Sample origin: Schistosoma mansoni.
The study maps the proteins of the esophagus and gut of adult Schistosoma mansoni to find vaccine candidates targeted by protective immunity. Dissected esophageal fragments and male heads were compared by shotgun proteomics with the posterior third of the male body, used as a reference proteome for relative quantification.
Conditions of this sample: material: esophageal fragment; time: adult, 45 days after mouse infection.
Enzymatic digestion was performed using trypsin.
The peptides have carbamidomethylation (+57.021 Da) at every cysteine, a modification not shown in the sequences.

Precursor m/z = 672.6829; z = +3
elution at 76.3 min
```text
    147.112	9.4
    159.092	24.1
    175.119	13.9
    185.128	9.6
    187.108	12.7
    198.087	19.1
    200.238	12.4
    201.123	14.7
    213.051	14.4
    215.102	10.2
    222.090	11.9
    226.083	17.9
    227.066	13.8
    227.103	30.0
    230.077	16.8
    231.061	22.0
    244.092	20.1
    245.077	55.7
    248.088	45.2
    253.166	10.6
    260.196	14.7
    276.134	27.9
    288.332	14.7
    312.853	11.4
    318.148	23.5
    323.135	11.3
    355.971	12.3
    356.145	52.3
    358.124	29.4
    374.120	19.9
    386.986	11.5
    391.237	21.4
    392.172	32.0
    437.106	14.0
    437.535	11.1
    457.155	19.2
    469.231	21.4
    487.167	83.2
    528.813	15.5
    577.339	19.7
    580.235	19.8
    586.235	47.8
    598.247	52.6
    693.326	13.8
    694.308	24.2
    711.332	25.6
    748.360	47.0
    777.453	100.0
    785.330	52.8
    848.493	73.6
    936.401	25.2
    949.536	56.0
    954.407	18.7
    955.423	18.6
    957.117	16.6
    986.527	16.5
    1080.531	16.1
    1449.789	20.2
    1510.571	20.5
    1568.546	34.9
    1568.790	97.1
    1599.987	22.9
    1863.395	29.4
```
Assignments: y1 (147.11), b2-NH3 (226.08), y2 (260.20), internal SVM (318.15), b3-NH3 (323.14), internal PEE (356.15), y3 (391.24), internal PEEI (469.23), y5 (577.34), b5-H2O (580.24), b5 (598.25), b6-H2O (693.33), b6-NH3 (694.31), b6 (711.33), y7 (777.45), y8 (848.49), b8-H2O (936.40), y9 (949.54), b8 (954.41)
Assignment: QNPEEIQDLTASISVMLK
Posterior probability: 99%
Next best: none
Formula: C86H146N22O31S
Mass error: +1.2 ppm
Bond coverage: 10 of 17
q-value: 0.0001
Species: Schistosoma mansoni
Measured neutral mass: 2015.027 Da